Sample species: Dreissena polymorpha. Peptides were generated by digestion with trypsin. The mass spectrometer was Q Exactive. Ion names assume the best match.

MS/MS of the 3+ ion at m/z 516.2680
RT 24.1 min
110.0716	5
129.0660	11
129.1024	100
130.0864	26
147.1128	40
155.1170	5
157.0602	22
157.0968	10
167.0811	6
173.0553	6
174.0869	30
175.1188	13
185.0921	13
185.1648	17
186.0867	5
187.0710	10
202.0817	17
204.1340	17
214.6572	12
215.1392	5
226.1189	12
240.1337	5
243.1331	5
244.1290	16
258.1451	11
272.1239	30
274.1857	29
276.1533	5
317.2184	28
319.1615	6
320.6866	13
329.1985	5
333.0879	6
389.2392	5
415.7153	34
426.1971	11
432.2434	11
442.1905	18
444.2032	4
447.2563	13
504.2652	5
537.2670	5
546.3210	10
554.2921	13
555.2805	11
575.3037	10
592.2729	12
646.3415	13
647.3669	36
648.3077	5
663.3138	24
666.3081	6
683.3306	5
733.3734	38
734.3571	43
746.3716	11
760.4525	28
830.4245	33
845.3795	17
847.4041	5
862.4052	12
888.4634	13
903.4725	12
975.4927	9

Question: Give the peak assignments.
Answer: 129.1024 (y1-H2O); 130.0864 (y1-NH3); 147.1128 (y1); 317.2184 (y3); 333.0879 (internal C[+57.0215]DG); 432.2434 (y4); 554.2921 (b5-H2O); 555.2805 (b5-NH3); 592.2729 (y5); 663.3138 (y6); 734.3571 (y7); 845.3795 (y8-NH3); 862.4052 (y8); 975.4927 (y9)

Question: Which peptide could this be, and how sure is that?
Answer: KADKEIQAAC[+57.0215]DGLK, probability 98%

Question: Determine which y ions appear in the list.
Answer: y1, y3, y4, y5, y6, y7, y8 and y9.